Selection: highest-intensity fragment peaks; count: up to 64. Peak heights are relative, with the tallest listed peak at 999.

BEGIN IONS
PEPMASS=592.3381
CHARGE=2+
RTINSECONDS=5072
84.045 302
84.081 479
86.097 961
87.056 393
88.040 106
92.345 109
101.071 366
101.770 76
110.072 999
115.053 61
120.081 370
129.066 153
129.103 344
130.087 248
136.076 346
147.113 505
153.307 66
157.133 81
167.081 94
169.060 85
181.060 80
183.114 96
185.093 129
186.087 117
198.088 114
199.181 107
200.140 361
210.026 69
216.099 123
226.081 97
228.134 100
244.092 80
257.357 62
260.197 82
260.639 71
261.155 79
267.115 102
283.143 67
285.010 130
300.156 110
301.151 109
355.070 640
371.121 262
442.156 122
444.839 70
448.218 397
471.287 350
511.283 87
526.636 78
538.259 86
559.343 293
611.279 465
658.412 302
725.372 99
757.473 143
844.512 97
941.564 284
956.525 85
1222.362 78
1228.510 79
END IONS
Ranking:
- GANPSVVN(+0.98)AILK (prob. 95%)
PTMs: deamidation on N8; Molecular formula: C52H90N14O17; Protein match: Aspartyl/glutamyl-tRNA(Asn/Gln) amidotransferase subunit B (gatB, O25372); Species: Helicobacter pylori; Residues whose order the peaks leave open: G1-A2, N8-I10
Identified fragments: 147.113 = y1 +K, 260.197 = y2 +L, 559.343 = y5 +N(+0.98)AI, 658.412 = y6 +V, 757.473 = y7 +V, 844.512 = y8 +S, 941.564 = y9 +P, 471.287 = y9(2+), 129.066 = b2 +GA, 129.103 = y1-H2O, 130.087 = y1-NH3, 226.081 = b3-NH3, 101.071 = a2, 300.156 = int. N(+0.98)AI, 84.081 = immonium K-NH3, 86.097 = immonium L/I, 87.056 = immonium N

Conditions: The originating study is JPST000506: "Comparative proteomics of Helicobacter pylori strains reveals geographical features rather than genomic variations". The sample: organism: Helicobacter pylori. Protein digestion was performed with trypsin.